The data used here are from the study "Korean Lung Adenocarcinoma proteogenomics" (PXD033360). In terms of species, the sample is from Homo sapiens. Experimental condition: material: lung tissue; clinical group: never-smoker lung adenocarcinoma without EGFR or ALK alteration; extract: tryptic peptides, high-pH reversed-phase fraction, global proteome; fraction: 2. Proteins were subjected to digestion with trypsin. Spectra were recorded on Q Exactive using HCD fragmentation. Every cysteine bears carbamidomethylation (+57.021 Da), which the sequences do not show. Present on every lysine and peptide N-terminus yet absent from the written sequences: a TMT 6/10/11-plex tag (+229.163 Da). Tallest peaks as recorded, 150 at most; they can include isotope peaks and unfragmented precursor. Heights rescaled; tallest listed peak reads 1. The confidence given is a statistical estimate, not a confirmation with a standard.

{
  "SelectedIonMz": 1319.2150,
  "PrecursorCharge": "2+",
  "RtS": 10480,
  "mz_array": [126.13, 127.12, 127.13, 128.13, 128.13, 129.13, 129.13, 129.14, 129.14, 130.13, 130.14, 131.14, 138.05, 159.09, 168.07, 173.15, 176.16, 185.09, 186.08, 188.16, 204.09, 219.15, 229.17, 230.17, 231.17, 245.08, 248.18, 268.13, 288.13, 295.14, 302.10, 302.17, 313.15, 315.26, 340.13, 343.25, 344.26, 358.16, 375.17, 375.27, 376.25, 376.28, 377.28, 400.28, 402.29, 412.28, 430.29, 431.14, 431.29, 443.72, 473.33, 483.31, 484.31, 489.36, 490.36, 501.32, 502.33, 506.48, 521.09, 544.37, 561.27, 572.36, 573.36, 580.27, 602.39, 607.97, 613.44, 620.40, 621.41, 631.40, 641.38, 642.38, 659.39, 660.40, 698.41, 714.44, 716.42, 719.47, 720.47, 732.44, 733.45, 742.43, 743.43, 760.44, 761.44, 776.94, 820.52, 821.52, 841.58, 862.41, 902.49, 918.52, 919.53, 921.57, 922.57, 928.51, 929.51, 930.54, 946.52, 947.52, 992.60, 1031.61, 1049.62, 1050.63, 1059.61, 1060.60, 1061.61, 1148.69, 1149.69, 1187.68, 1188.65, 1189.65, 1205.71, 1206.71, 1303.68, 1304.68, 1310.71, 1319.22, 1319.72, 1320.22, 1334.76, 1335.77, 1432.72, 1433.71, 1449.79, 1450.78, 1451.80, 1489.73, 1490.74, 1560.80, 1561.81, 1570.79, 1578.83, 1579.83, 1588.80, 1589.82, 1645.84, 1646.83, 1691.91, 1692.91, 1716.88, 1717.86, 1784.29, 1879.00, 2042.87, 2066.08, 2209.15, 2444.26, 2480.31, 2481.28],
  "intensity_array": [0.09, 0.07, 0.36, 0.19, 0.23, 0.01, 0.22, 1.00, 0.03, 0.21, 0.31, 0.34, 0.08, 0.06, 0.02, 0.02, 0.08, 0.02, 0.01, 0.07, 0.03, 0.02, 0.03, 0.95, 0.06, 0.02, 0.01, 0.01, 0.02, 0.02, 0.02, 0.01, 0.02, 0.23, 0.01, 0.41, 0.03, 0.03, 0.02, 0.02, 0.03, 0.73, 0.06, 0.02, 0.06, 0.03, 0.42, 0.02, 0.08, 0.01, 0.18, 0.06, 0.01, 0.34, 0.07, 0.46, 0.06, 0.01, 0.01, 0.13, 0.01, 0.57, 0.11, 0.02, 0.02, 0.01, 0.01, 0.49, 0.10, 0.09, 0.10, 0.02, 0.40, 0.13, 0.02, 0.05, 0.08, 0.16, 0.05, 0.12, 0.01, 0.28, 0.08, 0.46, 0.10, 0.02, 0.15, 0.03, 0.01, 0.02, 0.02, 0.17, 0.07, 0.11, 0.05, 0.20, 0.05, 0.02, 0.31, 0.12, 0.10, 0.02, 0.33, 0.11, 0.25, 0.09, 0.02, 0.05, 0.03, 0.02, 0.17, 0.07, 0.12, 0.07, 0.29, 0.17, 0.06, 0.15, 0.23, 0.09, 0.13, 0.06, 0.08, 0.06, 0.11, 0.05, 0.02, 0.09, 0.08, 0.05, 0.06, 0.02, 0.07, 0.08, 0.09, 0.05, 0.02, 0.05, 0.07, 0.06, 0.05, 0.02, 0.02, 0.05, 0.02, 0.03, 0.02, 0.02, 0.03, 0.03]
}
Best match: LSAASTWLEDEGVGATTVMLK, 0.99
Elemental formula: C111[13C]8H195N25[15N]2O37S
Monoisotopic mass: 2636.4137 Da
Explained intensity: 93%
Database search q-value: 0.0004
Order taken from the database: none
Assignments:
  129.14 reporter ion
  230.17 intact tag
  376.28 y1
  572.36 b4
  620.40 y3
  501.32 b3
  760.44 b6
  430.29 b2
  343.25 b1
  659.39 b5
  127.13 reporter ion
  131.14 reporter ion
  489.36 y2
  1049.62 y8
  130.14 reporter ion
  946.52 b7
  1303.68 b10
  742.43 b6-H2O
  1059.61 b8
  315.26 a1
  128.13 reporter ion
  1319.72 precursor++ isotope
  129.13 reporter ion
  130.13 reporter ion
  928.51 b7-H2O
  128.13 reporter ion
  473.33 a3
  918.52 a7
  1304.68 b10 isotope
  1188.65 b9
  719.47 y4
  820.52 y5
  1319.22 precursor++
  660.40 b5 isotope
  1334.76 y11
  544.37 a4
  1205.71 y10
  947.52 b7 isotope
  732.44 a6
  573.36 b4 isotope
  921.57 y6
  1050.63 y8 isotope
  1449.79 y12
  621.41 y3 isotope
  641.38 b5-H2O
  761.44 b6 isotope
  992.60 y7
  1588.80 b13
  126.13 reporter ion
  1060.60 b8 isotope
  1320.22 precursor++ 2nd isotope
  1489.73 b12
  631.40 a5
  743.43 b6-H2O isotope
  1579.83 y13 isotope
  431.29 b2 isotope
  1432.72 b11
  1490.74 b12 isotope
  1206.71 y10 isotope
  1189.65 b9 isotope
  919.53 a7 isotope
  490.36 y2 isotope
  1691.91 y14
  127.12 reporter ion
  1578.83 y13
  402.29 a2
  377.28 y1 isotope
  1310.71 precursor-NH3++
  1433.71 b11 isotope
  1692.91 y14 isotope
  1561.81 y13-NH3
  159.09 imm(W)
  483.31 b3-H2O
  231.17 intact tag isotope
  502.33 b3 isotope
  1335.77 y11 isotope
  922.57 y6 isotope
  1148.69 y9
  929.51 b7-H2O isotope
  1560.80 y13-H2O
  720.47 y4 isotope
  1450.78 y12 isotope
  1716.88 b15
  412.28 b2-H2O
  344.26 b1 isotope
  821.52 y5 isotope
  358.16 internal LED
  2066.08 y17
  1149.69 y9 isotope
  129.14 reporter ion
  1031.61 y8-H2O
  245.08 internal ED
  1645.84 b14
  1451.80 y12 2nd isotope
  288.13 internal TW
  375.17 internal STW
  302.10 internal DEG
  431.14 internal EDEG
  1061.61 b8 2nd isotope
  1570.79 b13-H2O
  602.39 y3-H2O
  642.38 b5-H2O isotope
  484.31 b3-H2O isotope
  733.45 a6 isotope
  302.17 internal TTV
  129.13 reporter ion